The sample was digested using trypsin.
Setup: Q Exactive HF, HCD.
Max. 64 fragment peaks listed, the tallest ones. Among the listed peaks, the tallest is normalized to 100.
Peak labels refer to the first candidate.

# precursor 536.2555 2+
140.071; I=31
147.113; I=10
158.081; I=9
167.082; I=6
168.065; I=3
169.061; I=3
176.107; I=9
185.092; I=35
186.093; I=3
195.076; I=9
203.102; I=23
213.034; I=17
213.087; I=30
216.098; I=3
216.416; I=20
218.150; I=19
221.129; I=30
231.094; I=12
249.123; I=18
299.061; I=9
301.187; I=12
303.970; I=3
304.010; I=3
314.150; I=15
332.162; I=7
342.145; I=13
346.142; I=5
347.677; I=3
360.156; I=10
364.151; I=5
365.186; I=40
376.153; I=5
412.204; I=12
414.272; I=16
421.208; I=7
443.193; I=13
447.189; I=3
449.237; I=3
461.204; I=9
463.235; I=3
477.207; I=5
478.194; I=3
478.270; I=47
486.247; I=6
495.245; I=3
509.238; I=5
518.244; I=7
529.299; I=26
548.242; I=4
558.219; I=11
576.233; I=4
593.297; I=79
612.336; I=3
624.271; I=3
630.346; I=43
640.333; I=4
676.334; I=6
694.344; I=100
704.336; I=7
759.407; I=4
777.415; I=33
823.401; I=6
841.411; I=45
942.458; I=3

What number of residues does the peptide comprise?
9 residues in total.

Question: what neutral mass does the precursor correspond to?
Multiplying (m/z − 1.00728) by 2 gives a neutral mass of 1070.496 Da.

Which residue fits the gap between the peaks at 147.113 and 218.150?
The peaks are 71.037 apart, matching alanine (A) with residue mass 71.037.

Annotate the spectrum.
147.113 -> y1; 218.150 -> y2; 365.186 -> y3; 478.270 -> y4; 593.297 -> y5; 694.344 -> y6; 347.677 -> y6++; 841.411 -> y7; 421.208 -> y7++; 942.458 -> y8; 301.187 -> y3-CH4SO; 414.272 -> y4-CH4SO; 529.299 -> y5-CH4SO; 630.346 -> y6-CH4SO; 676.334 -> y6-H2O; 777.415 -> y7-CH4SO; 823.401 -> y7-H2O; 412.204 -> y7-H2O++; 213.087 -> b2-H2O; 360.156 -> b3-H2O; 461.204 -> b4-H2O; 576.233 -> b5-H2O; 203.102 -> a2; 221.129 -> int TF-CO; 249.123 -> int TF; 332.162 -> int IM(ox)A; 346.142 -> int FTD-H2O; 364.151 -> int FTD; 376.153 -> int DIM(ox); 447.189 -> int DIM(ox)A

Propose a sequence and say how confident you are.
ETFTDIM(ox)AK [0.99]